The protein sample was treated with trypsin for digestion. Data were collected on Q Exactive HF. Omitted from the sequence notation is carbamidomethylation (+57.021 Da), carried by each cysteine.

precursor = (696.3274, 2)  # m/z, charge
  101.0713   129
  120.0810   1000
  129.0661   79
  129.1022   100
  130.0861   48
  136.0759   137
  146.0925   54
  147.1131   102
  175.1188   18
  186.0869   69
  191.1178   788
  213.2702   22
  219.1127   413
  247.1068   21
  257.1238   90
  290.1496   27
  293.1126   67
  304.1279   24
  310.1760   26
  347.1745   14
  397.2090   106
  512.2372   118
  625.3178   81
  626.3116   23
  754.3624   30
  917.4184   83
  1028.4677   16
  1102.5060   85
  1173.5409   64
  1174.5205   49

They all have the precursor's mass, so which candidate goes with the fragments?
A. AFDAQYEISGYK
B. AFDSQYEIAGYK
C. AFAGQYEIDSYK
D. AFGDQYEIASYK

Answer: C

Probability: 99%
What each peak is:
147.1131: y1
310.1760: y2
397.2090: y3
512.2372: y4
625.3178: y5
754.3624: y6
917.4184: y7
1102.5060: y9
1173.5409: y10
219.1127: b2
290.1496: b3
347.1745: b4
129.1022: y1-H2O
130.0861: y1-NH3
1028.4677: y8-NH3
191.1178: a2
129.0661: int AG
186.0869: int GQ
257.1238: int AGQ
293.1126: int YE
101.0713: immonium Q
120.0810: immonium F
136.0759: immonium Y